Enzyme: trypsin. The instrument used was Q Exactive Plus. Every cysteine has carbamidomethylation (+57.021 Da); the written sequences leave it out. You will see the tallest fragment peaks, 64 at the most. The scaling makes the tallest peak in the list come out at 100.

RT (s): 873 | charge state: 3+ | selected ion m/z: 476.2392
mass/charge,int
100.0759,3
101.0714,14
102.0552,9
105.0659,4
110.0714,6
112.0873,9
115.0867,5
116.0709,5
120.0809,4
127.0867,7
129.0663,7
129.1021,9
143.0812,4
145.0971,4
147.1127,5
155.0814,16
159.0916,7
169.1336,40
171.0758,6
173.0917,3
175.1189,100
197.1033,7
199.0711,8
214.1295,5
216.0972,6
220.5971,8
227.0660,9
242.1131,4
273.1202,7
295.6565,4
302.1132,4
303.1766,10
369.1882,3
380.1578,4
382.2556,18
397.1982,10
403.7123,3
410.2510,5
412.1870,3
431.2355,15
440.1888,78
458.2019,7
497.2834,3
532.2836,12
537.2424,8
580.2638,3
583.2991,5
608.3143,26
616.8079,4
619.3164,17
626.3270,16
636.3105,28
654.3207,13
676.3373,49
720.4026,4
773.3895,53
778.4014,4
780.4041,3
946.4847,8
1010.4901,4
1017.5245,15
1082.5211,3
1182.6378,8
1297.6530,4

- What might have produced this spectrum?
  EDGRPVPGSTQQR (0.99)

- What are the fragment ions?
  imm Q (101.0714) | a1 (102.0552) | imm R-NH3 (112.0873) | internal PG-CO (127.0867) | internal PG (155.0814) | y1 (175.1189) | internal GR (214.1295) | b4-H2O^2 (220.5971) | b2-H2O (227.0660) | internal PGS (242.1131) | y2 (303.1766) | internal GRPV (410.2510) | y3 (431.2355) | b4-H2O (440.1888) | b4 (458.2019) | y4 (532.2836) | b5-H2O (537.2424) | y5 (619.3164) | a6 (626.3270) | b6-H2O (636.3105) | b6 (654.3207) | y6 (676.3373) | y7 (773.3895) | y11 (1182.6378) | y12 (1297.6530)

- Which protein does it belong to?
  Basement membrane-specific heparan sulfate proteoglycan core protein (HSPG2, A0A8C0RAX9), residues 1652 to 1664; number of other genes with the same peptide: 1.

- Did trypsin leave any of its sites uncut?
  None.

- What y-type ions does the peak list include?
  y1, y2, y3, y4, y5, y6, y7, y11 and y12.

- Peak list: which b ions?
  b4 and b6.